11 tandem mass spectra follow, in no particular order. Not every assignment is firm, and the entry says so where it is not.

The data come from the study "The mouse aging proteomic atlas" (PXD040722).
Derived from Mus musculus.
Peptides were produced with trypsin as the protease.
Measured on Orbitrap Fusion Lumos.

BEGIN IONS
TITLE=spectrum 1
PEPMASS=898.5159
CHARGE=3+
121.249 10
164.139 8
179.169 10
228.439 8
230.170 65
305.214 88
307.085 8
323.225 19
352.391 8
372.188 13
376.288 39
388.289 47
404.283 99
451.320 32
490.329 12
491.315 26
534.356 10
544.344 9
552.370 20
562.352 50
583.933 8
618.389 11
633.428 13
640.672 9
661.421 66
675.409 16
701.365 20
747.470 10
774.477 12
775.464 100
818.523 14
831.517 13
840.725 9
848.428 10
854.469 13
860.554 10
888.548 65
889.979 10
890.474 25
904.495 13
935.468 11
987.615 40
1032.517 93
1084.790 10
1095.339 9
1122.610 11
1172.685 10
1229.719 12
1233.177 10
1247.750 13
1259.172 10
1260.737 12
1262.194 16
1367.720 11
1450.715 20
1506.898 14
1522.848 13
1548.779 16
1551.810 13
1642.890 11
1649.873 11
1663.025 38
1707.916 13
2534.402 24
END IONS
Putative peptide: [+304.2071]-VSAVNIVGQGK[+304.2071]PSFC[+45.9877]TK[+304.2071] (90%)
Fragment matches: 451.320 y1 +K[+304.2071]; 552.370 y2 +T; 701.365 y3 +C[+45.9877]; 848.428 y4 +F; 935.468 y5 +S; 1032.517 y6 +P; 404.283 b1 +[+304.2071]-V; 491.315 b2 +S; 562.352 b3 +A; 661.421 b4 +V; 775.464 b5 +N; 888.548 b6 +I; 987.615 b7 +V; 1229.719 b10 +GQG; 831.517 b11^2+ +K[+304.2071]; 544.344 b3-H2O; 376.288 a1; 534.356 a3; 633.428 a4; 747.470 a5; 860.554 a6; 372.188 internal SAVN; 490.329 internal GK[+304.2071]; 618.389 internal QGK[+304.2071]; 675.409 internal GQGK[+304.2071]; 305.214 whole tag

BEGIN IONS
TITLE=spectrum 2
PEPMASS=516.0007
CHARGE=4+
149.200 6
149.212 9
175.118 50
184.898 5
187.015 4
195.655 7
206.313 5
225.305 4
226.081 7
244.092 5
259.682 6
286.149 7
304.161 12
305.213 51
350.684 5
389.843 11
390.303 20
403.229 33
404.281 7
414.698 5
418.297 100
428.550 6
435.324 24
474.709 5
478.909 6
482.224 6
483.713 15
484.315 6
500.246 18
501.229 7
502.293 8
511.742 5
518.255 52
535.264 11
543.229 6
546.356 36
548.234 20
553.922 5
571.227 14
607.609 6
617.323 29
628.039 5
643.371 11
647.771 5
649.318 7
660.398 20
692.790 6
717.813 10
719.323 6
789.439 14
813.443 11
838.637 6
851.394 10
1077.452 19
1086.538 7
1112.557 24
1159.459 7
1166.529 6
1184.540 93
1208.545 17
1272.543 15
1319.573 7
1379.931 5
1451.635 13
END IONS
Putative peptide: (tmtpro)-LQNEIEDLM(ox)VDVER plus a calcium ion in place of two protons (+37.947 Da), site not determined (90%)
Fragment matches: 175.118 y1 +R; 304.161 y2 +E; 403.229 y3 +V; 518.255 y4 +D; 617.323 y5 +V; 1159.459 y9; 1272.543 y10 +I; 418.297 b1 +(tmtpro)-L; 546.356 b2 +Q; 660.398 b3 +N; 789.439 b4 +E; 1184.540 b7 +IE(ca)D; 286.149 y2-H2O; 500.246 y4-H2O; 501.229 y4-NH3; 813.443 y7-CH4SO; 571.227 y9-H2O^2+; 1208.545 y10-CH4SO; 1451.635 y12-CH4SO; 643.371 b3-NH3; 1166.529 b7-H2O; 390.303 a1; 511.742 prec-NH3^4+; 226.081 internal NE-H2O; 244.092 internal NE; 305.213 whole tag

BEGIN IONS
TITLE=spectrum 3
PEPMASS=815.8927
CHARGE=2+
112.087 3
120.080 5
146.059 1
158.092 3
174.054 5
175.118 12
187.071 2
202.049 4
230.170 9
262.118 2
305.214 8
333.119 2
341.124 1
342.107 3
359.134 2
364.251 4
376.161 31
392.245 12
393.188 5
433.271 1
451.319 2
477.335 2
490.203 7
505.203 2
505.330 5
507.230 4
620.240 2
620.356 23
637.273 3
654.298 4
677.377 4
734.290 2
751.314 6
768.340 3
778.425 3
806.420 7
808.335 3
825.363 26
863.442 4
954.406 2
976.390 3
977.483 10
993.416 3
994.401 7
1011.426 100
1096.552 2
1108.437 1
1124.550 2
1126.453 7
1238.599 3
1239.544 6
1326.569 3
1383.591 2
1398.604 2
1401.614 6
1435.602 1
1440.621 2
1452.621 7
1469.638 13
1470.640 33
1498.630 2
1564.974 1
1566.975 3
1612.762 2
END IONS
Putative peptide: (tmtpro)-SLDGEGNFNW(diox)R (90%)
Modifications: a TMTpro tag on the N-terminus and dioxidation on W10
Molecular formula: C64[13C]7H104N18[15N]2O24
Calculated mass: 1629.7708 Da
Error: +0.0 ppm
Share of listed intensity explained: 75%
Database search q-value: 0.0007
Stretches of unproven order: none
Fragment matches: 175.118 y1 +R; 393.188 y2 +W(diox); 507.230 y3 +N; 654.298 y4 +F; 768.340 y5 +N; 825.363 y6 +G; 954.406 y7 +E; 1011.426 y8 +G; 1126.453 y9 +D; 1239.544 y10 +L; 392.245 b1 +(tmtpro)-S; 505.330 b2 +L; 620.356 b3 +D; 677.377 b4 +G; 806.420 b5 +E; 863.442 b6 +G; 977.483 b7 +N; 1124.550 b8 +F; 1238.599 b9 +N; 158.092 y1-NH3; 376.161 y2-NH3; 490.203 y3-NH3; 637.273 y4-NH3; 751.314 y5-NH3; 808.335 y6-NH3; 993.416 y8-H2O; 994.401 y8-NH3; 1108.437 y9-H2O; 364.251 a1; 477.335 a2; 778.425 a5; 1096.552 a8; 187.071 internal GE; 262.118 internal NF; 333.119 internal NW(diox); 112.087 immonium R-NH3; 120.080 immonium F; 305.214 whole tag

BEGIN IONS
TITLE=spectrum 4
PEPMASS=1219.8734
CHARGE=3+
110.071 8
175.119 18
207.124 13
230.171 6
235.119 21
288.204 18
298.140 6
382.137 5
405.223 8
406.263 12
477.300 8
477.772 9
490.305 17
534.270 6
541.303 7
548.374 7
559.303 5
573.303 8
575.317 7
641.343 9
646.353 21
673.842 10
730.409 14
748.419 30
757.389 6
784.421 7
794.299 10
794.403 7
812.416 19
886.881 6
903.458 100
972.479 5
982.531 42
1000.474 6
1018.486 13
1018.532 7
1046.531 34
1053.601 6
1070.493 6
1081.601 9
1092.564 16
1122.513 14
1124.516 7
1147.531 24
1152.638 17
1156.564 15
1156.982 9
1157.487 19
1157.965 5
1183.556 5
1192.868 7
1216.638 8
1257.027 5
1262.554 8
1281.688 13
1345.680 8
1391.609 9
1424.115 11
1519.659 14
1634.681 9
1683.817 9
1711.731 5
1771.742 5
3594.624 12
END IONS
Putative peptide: (tmtpro)-TAM(ox)STPHVAEPAENEHDEQDEN(deam)GAEASAELR at M+1 (90%)
Modifications: a TMTpro tag on the N-terminus, oxidation on M3 and deamidation on N22
Molecular formula: C142[13C]7H231N41[15N]2O62S
Calculated mass: 3655.6141 Da
Share of listed intensity explained: 67%
Stretches of unproven order: M3-T5, P6-H7, P11-A12, E13-E15, E18-Q19, G23-E25, S27-E29
Fragment matches: 175.119 y1 +R; 288.204 y2 +L; 575.317 y5 +SAE; 646.353 y6 +A; 903.458 y9 +GAE; 1018.486 y10 +N(deam); 1147.531 y11 +E; 1262.554 y12 +D; 1519.659 y14 +EQ; 1634.681 y15 +D; 1771.742 y16 +H; 406.263 b1 +(tmtpro)-T; 477.300 b2 +A; 812.416 b5 +M(ox)ST; 1046.531 b7 +PH; 573.303 b8^2+ +V; 1216.638 b9 +A; 1345.680 b10 +E; 757.389 b12^2+ +PA; 1000.474 y10-H2O; 748.419 b5-CH4SO; 794.403 b5-H2O; 982.531 b7-CH4SO; 1081.601 b8-CH4SO; 1152.638 b9-CH4SO; 1281.688 b10-CH4SO; 784.421 a5; 1018.532 a7; 207.124 internal PH-CO; 235.119 internal PH; 298.140 internal AEP; 382.137 internal EHD; 405.223 internal PHVA; 534.270 internal PHVAE; 110.071 immonium H

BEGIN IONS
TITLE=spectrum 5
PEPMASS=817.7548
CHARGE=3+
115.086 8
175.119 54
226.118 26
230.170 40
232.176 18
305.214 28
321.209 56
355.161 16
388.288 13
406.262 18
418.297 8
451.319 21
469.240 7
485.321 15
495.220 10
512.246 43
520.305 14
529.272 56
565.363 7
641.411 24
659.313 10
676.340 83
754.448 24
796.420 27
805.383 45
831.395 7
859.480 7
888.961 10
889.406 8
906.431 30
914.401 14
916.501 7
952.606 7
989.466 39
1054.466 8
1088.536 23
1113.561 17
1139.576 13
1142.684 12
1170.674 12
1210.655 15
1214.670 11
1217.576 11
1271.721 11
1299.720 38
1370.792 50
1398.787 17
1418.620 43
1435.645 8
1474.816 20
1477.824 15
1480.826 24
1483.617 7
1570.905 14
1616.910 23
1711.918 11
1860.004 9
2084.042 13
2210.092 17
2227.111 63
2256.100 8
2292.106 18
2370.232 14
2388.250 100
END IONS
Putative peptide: (tmtpro)-TNK(tmtpro)W(diox)EVM(ox)TEFPQER (90%)
Modifications: a TMTpro tag on the N-terminus, a TMTpro tag on K3, dioxidation on W4 and oxidation on M7
Molecular formula: C95[13C]14H169N23[15N]4O34S
Calculated mass: 2450.2397 Da
Error: +1.2 ppm
Share of listed intensity explained: 47%
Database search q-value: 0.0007
Stretches of unproven order: P11-E13
Fragment matches: 175.119 y1 +R; 529.272 y4 +PQE; 676.340 y5 +F; 805.383 y6 +E; 906.431 y7 +T; 406.262 b1 +(tmtpro)-T; 520.305 b2 +N; 952.606 b3 +K(tmtpro); 1170.674 b4 +W(diox); 1299.720 b5 +E; 1398.787 b6 +V; 512.246 y4-NH3; 659.313 y5-NH3; 889.406 y7-NH3; 989.466 y8-CH4SO; 1088.536 y9-CH4SO; 1217.576 y10-CH4SO; 1435.645 y11-CH4SO; 1711.918 b9-CH4SO; 1142.684 a4; 1271.721 a5; 1370.792 a6; 796.420 prec-CH4SO^3+; 355.161 internal PQE; 305.214 whole tag

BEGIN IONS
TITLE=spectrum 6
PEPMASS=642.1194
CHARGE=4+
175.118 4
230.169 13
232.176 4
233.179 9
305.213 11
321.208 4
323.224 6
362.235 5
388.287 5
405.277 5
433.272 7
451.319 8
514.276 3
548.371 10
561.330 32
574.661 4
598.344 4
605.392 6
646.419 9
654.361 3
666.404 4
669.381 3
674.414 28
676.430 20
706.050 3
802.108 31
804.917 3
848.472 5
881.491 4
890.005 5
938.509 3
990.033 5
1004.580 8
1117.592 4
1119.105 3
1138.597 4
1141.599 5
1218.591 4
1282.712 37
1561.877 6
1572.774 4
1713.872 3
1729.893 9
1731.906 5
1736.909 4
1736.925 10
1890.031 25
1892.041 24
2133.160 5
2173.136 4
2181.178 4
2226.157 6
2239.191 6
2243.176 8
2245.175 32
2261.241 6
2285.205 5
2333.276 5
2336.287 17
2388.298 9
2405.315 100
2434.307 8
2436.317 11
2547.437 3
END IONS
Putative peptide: (tmtpro)-GAAGLP(ox)GP(ox)K(tmtpro)GDRGDAGPK(tmtpro) (75%); or another sequence or form (25%)
Fragment matches: 451.319 y1 +K(tmtpro); 548.371 y2 +P; 605.392 y3 +G; 676.430 y4 +A; 848.472 y6 +GD; 1004.580 y7 +R; 574.661 y11^3+; 890.005 y12^2+ +G; 1892.041 y13 +P(ox); 362.235 b1 +(tmtpro)-G; 433.272 b2 +A; 561.330 b4 +AG; 674.414 b5 +L; 1561.877 b11; 1890.031 b14 +RGD; 654.361 b15^3+ +A; 881.491 y12-NH3^2+; 405.277 a2; 646.419 a5; 305.213 whole tag

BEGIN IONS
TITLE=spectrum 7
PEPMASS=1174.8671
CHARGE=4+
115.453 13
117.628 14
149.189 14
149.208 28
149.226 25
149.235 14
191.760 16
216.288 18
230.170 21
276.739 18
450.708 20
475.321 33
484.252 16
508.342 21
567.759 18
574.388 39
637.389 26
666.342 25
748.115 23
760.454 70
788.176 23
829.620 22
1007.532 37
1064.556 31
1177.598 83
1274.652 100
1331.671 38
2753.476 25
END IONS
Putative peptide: (tmtpro)-GLVGEP(ox)GP(ox)AGSK(tmtpro)GESGNK(tmtpro)GEP(ox)GSVGAQGPP(ox)GPSGEEGK(tmtpro) (30%); or another sequence or form (70%)
Fragment matches: 508.342 y2 +GK(tmtpro); 637.389 y3 +E; 1007.532 y7; 1064.556 y8 +G; 1177.598 y9 +P(ox); 1274.652 y10 +P; 1331.671 y11 +G; 666.342 y11^2+; 475.321 b2 +(tmtpro)-GL; 574.388 b3 +V; 760.454 b5 +GE; 2753.476 b20

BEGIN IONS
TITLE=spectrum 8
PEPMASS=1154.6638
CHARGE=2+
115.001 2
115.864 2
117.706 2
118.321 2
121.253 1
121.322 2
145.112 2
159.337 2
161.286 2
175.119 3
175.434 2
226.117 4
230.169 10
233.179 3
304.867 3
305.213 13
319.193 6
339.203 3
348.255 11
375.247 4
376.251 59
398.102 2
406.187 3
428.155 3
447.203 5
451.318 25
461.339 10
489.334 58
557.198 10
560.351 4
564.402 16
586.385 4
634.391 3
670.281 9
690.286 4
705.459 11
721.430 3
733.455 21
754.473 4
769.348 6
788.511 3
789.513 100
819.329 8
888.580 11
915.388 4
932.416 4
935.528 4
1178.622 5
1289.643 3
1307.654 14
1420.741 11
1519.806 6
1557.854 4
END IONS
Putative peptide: (tmtpro)-ALPFW(ox)NEEIVPQIK(tmtpro) (90%)
Modifications: a TMTpro tag on the N-terminus, oxidation on W5 and a TMTpro tag on K14
Molecular formula: C97[13C]14H172N20[15N]4O28
Calculated mass: 2307.3124 Da
Error: +0.3 ppm
Share of listed intensity explained: 80%
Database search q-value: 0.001
Stretches of unproven order: N6-E7, P11-Q12
Fragment matches: 451.318 y1 +K(tmtpro); 564.402 y2 +I; 789.513 y4 +PQ; 888.580 y5 +V; 376.251 b1 +(tmtpro)-A; 489.334 b2 +L; 586.385 b3 +P; 733.455 b4 +F; 935.528 b5 +W(ox); 1178.622 b7 +NE; 1307.654 b8 +E; 1420.741 b9 +I; 1519.806 b10 +V; 1557.854 y10-H2O; 1289.643 b8-H2O; 348.255 a1; 461.339 a2; 705.459 a4; 226.117 internal PQ; 339.203 internal PQI; 447.203 internal PFW(ox); 690.286 internal PFW(ox)NE; 819.329 internal PFW(ox)NEE; 305.213 whole tag

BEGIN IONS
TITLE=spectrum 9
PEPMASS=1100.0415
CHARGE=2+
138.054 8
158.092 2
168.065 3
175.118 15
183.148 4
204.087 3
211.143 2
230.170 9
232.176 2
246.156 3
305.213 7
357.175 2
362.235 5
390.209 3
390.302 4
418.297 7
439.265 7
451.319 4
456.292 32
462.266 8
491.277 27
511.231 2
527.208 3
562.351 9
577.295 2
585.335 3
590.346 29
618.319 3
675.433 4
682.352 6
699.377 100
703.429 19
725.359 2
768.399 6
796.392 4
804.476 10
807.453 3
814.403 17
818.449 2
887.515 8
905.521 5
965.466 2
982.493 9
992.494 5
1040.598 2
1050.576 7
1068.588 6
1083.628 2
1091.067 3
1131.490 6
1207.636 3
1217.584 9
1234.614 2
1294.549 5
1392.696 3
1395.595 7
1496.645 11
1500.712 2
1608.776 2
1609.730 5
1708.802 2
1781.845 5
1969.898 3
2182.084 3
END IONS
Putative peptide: [+304.2071]-GEVITTYC[+45.9877]PAN[+0.9840]NEPIAR (90%)
Fragment matches: 175.118 y1 +R; 246.156 y2 +A; 456.292 y4 +PI; 585.335 y5 +E; 699.377 y6 +N; 814.403 y7 +N[+0.9840]; 982.493 y9 +PA; 1131.490 y10 +C[+45.9877]; 1294.549 y11 +Y; 1395.595 y12 +T; 1496.645 y13 +T; 1609.730 y14 +I; 1708.802 y15 +V; 362.235 b1 +[+304.2071]-G; 491.277 b2 +E; 590.346 b3 +V; 703.429 b4 +I; 804.476 b5 +T; 905.521 b6 +T; 1068.588 b7 +Y; 1217.584 b8 +C[+45.9877]; 1500.712 b11 +PAN[+0.9840]; 158.092 y1-NH3; 439.265 y4-NH3; 682.352 y6-NH3; 796.392 y7-H2O; 965.466 y9-NH3; 887.515 b6-H2O; 1050.576 b7-H2O; 562.351 a3; 675.433 a4; 1040.598 a7; 183.148 internal PI-CO; 211.143 internal PI; 527.208 internal PAN[+0.9840]NE; 305.213 whole tag

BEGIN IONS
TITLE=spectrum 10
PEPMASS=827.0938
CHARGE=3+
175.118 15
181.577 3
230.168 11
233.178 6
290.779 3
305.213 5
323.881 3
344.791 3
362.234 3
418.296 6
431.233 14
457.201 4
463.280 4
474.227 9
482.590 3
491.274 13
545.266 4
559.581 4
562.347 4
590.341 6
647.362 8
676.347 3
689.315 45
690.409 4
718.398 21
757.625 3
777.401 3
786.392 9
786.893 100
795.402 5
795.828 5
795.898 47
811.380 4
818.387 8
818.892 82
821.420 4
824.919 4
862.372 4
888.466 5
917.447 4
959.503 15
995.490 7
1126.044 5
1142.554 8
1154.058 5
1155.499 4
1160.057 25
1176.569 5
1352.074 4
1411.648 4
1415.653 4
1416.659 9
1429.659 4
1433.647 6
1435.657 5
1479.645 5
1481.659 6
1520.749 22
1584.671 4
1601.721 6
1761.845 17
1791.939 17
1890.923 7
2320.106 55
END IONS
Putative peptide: (tmtpro)-GEVGAP(ox)GAP(ox)GGK(tmtpro)GDSGAP(ox)GER (75%); or another sequence or form (25%)
Fragment matches: 175.118 y1 +R; 474.227 y4 +P(ox)GE; 545.266 y5 +A; 689.315 y7 +SG; 1520.749 y13; 1761.845 y16 +P(ox)GA; 362.234 b1 +(tmtpro)-G; 491.274 b2 +E; 590.341 b3 +V; 647.362 b4 +G; 718.398 b5 +A; 888.466 b7 +P(ox)G; 959.503 b8 +A; 457.201 y4-NH3; 463.280 a2; 562.347 a3; 690.409 a5; 305.213 whole tag

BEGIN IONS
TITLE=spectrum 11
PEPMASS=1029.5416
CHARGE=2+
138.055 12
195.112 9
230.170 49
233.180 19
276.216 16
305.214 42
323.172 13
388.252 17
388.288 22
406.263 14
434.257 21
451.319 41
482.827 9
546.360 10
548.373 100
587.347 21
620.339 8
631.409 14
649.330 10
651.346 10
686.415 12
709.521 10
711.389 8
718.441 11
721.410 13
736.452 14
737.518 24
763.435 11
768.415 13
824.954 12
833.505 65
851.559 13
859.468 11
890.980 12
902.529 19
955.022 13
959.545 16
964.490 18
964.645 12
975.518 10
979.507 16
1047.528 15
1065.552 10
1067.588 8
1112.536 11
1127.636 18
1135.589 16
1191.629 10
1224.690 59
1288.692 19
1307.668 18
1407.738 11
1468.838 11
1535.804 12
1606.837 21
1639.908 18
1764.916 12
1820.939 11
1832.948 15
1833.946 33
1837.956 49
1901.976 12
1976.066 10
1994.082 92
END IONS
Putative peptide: (tmtpro)-M(ox)AQVATGVGSNQITFGR at M+1 (45%); or another sequence or form (55%)
Fragment matches: 721.410 y6; 1307.668 y13; 651.346 b3 +(tmtpro)-M(ox)AQ; 979.507 b7; 1135.589 b9 +VG; 587.347 b3-CH4SO; 686.415 b4-CH4SO; 305.214 whole tag